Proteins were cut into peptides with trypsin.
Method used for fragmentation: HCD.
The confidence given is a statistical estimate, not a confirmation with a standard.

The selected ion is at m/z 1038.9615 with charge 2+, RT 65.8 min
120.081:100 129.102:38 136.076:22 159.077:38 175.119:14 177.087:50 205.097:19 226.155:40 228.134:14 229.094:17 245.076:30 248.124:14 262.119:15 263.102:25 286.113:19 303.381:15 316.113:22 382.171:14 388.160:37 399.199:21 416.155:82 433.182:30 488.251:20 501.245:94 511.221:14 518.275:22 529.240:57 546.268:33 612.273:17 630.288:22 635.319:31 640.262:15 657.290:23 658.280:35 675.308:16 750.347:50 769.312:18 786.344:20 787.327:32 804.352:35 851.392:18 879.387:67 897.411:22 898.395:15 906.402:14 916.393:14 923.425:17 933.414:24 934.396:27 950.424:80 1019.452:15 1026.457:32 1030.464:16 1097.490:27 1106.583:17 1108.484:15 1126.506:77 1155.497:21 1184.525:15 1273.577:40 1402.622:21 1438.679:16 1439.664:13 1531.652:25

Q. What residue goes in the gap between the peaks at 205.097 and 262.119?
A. Measured gap 57.022 versus residue mass 57.021: a match to glycine (G).

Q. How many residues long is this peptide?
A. 19 amino acid residues.

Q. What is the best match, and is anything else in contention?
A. FGGGNLEEFPKFDFDEASA
ID confidence: 99%

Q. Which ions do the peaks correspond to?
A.
* 177.087 = y2
* 248.124 = y3
* 1126.506 = y10
* 1273.577 = y11
* 1402.622 = y12
* 1531.652 = y13
* 205.097 = b2
* 262.119 = b3
* 433.182 = b5
* 546.268 = b6
* 675.308 = b7
* 804.352 = b8
* 1438.679 = b13
* 159.077 = y2-H2O
* 1108.484 = y10-H2O
* 416.155 = b5-NH3
* 529.240 = b6-NH3
* 658.280 = b7-NH3
* 786.344 = b8-H2O
* 787.327 = b8-NH3
* 933.414 = b9-H2O
* 934.396 = b9-NH3
* 906.402 = b16-H2O++
* 518.275 = a6
* 226.155 = PK internal
* 228.134 = NL internal
* 229.094 = GGN internal
* 245.076 = DE internal
* 263.102 = FD internal
* 286.113 = GGGN internal
* 316.113 = DEA internal
* 488.251 = PKFD internal
* 635.319 = PKFDF internal
* 750.347 = PKFDFD internal
* 120.081 = imm(F)

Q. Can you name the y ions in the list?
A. y2, y3, y10, y11, y12 and y13.